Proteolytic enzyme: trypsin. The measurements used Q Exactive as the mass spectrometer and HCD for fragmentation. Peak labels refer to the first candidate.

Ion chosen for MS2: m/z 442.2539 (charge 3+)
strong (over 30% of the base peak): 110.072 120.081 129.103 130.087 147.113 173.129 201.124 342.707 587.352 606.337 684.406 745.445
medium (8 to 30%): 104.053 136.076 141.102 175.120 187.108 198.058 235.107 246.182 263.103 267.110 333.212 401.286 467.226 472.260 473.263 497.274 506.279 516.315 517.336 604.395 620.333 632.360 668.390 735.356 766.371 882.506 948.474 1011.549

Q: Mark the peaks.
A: 110.072 = immonium H; 129.103 = y1-H2O; 130.087 = y1-NH3; 147.113 = y1; 173.129 = a2; 187.108 = internal-SV; 201.124 = b2; 246.182 = y2; 267.110 = internal-EH; 333.212 = y3; 467.226 = internal-SLEH; 497.274 = y9-H2O 2+; 506.279 = y9 2+; 517.336 = y5; 606.337 = y11 2+; 632.360 = y6; 745.445 = y7; 882.506 = y8; 1011.549 = y9

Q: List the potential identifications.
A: ISLEHIDALSVK [confident, 99%]

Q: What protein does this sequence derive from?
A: DNA primase large subunit (PRIM2, A0A8V0X537, Gallus gallus), residues 289 to 300 (other genes whose proteins hold it: 1).